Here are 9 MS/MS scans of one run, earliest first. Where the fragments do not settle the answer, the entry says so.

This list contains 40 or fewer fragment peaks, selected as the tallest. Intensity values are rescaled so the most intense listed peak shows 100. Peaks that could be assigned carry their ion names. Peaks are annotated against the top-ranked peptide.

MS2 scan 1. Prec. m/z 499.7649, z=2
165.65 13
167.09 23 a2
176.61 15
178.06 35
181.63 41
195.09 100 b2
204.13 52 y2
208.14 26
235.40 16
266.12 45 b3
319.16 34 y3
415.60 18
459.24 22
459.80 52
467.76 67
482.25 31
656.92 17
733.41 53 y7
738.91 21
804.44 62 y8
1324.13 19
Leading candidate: GHATTVIDGK, 0.80 / another sequence or form, 0.20

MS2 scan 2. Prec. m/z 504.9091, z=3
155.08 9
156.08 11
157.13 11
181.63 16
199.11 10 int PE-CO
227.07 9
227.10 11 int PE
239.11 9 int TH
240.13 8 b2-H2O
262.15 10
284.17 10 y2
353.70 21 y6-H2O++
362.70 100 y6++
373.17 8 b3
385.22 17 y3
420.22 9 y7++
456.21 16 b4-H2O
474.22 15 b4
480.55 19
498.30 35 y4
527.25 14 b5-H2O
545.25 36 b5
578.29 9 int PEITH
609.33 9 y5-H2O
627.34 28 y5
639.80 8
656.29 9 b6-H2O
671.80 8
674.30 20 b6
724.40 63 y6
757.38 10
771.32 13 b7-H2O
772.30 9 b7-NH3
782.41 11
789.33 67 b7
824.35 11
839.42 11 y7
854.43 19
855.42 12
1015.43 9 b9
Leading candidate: KEDTAEDPEITHK, 0.99

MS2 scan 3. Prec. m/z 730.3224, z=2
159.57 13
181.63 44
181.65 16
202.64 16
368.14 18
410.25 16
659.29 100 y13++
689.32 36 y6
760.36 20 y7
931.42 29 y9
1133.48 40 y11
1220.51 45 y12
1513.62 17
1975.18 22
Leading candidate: AAPSSDGNAGDDNLR, 0.90

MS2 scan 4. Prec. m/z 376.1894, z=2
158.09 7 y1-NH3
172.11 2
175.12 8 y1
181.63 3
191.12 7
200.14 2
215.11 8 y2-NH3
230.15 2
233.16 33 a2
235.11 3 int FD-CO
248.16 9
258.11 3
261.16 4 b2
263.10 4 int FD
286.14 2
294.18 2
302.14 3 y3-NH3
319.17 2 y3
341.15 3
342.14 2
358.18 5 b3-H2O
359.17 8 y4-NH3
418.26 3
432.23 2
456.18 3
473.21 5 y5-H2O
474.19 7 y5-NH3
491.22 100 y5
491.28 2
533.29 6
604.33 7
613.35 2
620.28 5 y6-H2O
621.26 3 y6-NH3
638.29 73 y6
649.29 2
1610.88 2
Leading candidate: IFDGSGR, 0.98

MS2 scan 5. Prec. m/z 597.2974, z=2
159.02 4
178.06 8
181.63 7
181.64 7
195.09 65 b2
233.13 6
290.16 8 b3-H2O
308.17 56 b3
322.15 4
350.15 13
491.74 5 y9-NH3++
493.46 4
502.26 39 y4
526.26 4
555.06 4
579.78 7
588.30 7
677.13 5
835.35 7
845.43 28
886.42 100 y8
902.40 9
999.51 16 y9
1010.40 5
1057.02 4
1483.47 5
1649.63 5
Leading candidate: GHLPATDPTER, 0.80 / another sequence or form, 0.20

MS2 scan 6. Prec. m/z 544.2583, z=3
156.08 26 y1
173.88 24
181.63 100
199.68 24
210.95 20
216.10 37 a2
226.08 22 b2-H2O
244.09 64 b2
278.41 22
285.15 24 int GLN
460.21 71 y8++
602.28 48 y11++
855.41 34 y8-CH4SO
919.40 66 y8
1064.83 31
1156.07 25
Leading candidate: NEALGLNPPHGLDM[Oxidation]H, 0.85 / another sequence or form, 0.15

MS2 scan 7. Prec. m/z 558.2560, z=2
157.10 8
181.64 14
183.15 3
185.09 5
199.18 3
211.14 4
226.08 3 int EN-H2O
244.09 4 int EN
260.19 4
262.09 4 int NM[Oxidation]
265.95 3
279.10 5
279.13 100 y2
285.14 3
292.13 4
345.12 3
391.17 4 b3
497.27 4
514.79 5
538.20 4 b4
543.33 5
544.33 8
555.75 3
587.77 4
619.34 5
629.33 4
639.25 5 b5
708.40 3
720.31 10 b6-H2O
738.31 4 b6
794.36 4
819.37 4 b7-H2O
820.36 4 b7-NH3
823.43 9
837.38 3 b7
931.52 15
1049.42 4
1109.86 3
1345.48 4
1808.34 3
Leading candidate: FENM[Oxidation]TVVPY, 0.99

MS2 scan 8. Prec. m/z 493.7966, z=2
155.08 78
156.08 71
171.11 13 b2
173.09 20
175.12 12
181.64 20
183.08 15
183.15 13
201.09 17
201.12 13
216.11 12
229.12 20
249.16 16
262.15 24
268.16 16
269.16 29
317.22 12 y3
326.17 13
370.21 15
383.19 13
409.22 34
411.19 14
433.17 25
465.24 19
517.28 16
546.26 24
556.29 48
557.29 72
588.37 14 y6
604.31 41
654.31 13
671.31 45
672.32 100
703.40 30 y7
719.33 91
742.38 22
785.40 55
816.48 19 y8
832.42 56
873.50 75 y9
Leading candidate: IGLDSLAIGK, 0.90

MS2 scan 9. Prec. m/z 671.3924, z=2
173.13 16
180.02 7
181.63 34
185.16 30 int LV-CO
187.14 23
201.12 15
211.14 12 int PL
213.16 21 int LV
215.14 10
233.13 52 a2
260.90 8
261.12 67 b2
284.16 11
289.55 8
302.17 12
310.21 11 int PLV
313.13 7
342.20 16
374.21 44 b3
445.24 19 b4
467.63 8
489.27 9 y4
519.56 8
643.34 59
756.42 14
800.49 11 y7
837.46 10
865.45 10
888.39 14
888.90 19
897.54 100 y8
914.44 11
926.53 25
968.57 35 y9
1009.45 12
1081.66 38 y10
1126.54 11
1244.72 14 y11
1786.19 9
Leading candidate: PYLAPLVVNDLK, 0.99

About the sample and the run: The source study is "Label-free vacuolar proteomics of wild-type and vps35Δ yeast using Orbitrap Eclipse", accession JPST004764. The sample derives from Saccharomyces cerevisiae. Experimental condition: strain: BY4741; material: isolated vacuoles; genotype: wild type; time: stationary phase. The digesting enzyme was trypsin. Fragment spectra were generated by HCD and measured on Orbitrap Eclipse.